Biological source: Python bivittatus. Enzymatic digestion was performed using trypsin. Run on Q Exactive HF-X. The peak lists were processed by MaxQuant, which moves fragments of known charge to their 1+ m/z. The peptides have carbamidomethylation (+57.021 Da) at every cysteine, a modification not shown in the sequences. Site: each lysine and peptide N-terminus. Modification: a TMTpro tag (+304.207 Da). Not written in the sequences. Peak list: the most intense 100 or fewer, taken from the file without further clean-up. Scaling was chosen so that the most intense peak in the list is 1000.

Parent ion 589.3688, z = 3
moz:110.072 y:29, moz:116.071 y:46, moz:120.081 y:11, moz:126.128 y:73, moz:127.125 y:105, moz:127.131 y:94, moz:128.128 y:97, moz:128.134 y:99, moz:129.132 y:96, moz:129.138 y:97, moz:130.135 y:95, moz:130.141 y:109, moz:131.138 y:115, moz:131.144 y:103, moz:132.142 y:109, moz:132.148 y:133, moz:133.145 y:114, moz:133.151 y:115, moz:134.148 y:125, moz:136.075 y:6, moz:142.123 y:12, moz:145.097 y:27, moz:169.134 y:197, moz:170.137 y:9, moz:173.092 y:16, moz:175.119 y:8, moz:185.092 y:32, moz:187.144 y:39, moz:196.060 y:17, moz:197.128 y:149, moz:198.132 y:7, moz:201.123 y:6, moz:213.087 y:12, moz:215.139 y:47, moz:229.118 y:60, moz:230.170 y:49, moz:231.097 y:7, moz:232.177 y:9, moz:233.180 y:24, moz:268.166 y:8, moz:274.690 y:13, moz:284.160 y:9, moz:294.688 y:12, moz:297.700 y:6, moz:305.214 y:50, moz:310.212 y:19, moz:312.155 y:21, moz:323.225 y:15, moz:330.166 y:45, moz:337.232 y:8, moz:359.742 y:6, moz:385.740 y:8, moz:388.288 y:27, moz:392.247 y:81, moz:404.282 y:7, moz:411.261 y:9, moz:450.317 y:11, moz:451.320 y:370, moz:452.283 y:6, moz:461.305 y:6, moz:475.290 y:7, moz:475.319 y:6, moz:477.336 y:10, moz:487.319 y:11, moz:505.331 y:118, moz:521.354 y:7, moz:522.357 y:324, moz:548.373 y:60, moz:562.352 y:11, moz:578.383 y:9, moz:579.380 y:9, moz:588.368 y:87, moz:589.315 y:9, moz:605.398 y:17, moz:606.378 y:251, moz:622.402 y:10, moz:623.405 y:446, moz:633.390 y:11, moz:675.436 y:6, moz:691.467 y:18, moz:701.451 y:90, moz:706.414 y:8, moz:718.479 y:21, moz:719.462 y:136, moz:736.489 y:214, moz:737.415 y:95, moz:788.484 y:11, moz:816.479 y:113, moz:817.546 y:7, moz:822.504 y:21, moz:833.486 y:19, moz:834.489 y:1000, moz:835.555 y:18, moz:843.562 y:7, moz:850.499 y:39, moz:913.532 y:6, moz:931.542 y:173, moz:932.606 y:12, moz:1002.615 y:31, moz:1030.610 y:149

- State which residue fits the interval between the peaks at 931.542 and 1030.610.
  The gap equals 99.068 and corresponds to valine (V), which has a residue mass of 99.068.

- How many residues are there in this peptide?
  It has 11 residues.

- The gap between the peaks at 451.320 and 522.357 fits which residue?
  Taking the difference yields 71.037, in agreement with alanine (A), residue mass 71.037.

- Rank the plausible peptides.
  SLTLDPVITAK (99%)

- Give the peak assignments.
  126.13: reporter ion
127.13: reporter ion
127.13: reporter ion
128.13: reporter ion
128.13: reporter ion
129.13: reporter ion
129.14: reporter ion
130.14: reporter ion
130.14: reporter ion
131.14: reporter ion
131.14: reporter ion
132.14: reporter ion
132.15: reporter ion
133.15: reporter ion
133.15: reporter ion
134.15: reporter ion
145.10: int TA-CO
169.13: int PV-CO
170.14: int PV-CO M+1
173.09: int TA
185.09: int DP-CO
187.14: int LT-CO
197.13: int PV
198.13: int PV M+1
201.12: int LD-CO
213.09: int DP
215.14: int LT
229.12: int LD
305.21: cleaved tag
310.21: int PVI
312.16: int DPV
330.17: int TLD
359.74: y4-H2O++
392.25: b1
411.26: int PVIT
451.32: y1
477.34: a2
487.32: b2-H2O
505.33: b2
522.36: y2
578.38: a3
605.40: y3-H2O
606.38: b3
623.41: y3
691.47: a4
701.45: b4-H2O
718.48: y4-H2O
719.46: b4
736.49: y4
816.48: b5-H2O
817.55: y5-H2O
834.49: b5
835.56: y5
913.53: b6-H2O
931.54: b6
932.61: y6
1002.62: a7
1030.61: b7

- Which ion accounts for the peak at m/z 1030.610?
  At m/z 1030.610 the ion is b7, which denotes the first 7 residues (SLTLDPV), charge 1+.